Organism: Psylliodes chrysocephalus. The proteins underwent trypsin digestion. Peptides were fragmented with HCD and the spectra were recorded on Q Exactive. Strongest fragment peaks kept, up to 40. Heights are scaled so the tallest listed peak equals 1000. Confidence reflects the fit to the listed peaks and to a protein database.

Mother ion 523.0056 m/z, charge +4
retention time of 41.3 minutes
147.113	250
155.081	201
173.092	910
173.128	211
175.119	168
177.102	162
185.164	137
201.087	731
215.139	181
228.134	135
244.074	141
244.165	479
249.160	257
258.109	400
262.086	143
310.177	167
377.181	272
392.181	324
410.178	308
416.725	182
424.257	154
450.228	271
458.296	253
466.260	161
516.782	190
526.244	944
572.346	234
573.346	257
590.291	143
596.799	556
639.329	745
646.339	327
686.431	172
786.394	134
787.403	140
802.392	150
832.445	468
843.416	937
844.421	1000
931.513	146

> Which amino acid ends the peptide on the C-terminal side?
Lysine, symbol K.

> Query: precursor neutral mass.
2087.993 Da, the result of (m/z minus 1.00728) times 4.

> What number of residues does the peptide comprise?
19 residues.

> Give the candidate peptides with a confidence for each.
1. YLDMFAGVC(+57.02)TVSVGHAHPK (0.99)

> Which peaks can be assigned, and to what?
y1+ 147.113
y2+ 244.165
y6+ 646.339
y8+ 832.445
y8++ 416.725
y9+ 931.513
y9++ 466.260
y10++ 516.782
y11++ 596.799
y13+++ 450.228
b3+ 392.181
a2+ 249.160
internal-AGV 228.134
Further peaks fit a co-eluting peptide: AEGFLGMYR/2 at m/z 522.25, with y1+ 175.119, b2+ 201.087, b3+ 258.109, y4+ 526.244, y5+ 639.329, y6+ 786.394, y7+ 843.416